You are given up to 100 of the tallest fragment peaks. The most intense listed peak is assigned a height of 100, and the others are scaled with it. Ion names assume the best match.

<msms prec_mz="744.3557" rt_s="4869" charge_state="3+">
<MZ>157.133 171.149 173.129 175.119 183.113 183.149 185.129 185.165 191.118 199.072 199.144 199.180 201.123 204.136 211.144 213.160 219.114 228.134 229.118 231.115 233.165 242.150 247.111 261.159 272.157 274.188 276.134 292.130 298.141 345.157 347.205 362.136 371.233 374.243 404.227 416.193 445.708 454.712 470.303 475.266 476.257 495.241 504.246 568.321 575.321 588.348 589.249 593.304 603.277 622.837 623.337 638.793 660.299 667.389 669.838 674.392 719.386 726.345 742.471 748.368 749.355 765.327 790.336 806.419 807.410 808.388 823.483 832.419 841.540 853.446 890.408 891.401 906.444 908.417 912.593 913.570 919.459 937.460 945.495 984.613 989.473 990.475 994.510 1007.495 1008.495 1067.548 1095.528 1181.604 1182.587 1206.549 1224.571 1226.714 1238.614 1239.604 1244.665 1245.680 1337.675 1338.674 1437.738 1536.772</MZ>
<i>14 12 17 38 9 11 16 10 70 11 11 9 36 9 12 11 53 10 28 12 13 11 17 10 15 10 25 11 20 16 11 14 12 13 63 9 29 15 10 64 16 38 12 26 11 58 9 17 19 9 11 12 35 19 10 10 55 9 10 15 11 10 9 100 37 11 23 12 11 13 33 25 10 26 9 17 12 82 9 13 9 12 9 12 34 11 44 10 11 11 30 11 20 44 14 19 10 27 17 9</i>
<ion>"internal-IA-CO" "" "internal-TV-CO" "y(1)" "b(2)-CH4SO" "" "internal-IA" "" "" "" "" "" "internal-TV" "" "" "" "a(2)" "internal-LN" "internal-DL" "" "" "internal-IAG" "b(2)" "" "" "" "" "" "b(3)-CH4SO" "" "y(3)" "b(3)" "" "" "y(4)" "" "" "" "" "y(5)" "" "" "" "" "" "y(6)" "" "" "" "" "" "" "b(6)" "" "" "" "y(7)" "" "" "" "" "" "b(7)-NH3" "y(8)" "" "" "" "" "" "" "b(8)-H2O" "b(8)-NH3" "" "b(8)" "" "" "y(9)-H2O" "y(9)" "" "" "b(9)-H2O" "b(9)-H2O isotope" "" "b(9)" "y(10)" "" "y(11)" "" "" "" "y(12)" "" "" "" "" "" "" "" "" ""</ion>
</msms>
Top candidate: M(+15.99)VDLNAFTVESAMSMIAGTAR 99%
Precursor error: +0.9 ppm | Bonds covered: 15 of 20 | Observed mass: 2230.045 Da | Residues whose order the peaks leave open: M1-V2, L4-A6, F7-T8, T19-A20

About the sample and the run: This one is from Maribacter sp. MAR_2009_72. Experimental condition: strain: MAR_2009_72 (DSM 29384); material: cells; medium: HaHa_100V with 0.3 g/L casamino acids; treatment: galactose; dose: 2 g/L; time: harvest at OD600 0.25. Protease used: trypsin. Instrument: Q Exactive HF, HCD.